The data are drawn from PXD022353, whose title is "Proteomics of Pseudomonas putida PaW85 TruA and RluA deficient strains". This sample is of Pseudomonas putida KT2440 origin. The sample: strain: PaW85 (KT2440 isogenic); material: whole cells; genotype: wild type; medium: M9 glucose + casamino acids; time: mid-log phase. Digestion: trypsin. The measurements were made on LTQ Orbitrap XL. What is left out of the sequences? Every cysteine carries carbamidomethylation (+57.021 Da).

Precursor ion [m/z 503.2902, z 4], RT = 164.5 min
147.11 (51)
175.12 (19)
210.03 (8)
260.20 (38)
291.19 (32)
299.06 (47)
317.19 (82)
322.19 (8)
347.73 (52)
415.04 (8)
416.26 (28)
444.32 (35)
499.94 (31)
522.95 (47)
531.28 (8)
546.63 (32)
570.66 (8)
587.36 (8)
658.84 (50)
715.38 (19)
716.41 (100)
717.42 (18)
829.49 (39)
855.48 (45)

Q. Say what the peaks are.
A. {"y1": 147.11, "y2": 260.20, "y4": 444.32, "y5++": 291.19, "y6++": 347.73, "b5": 587.36, "b6": 716.41, "b7": 829.49, "b11++": 658.84, "b12++": 715.38, "b13+++": 522.95, "b14+++": 546.63, "internal-LHA": 322.19}

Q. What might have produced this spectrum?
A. LRVAFELKEDDLHAILK, 99%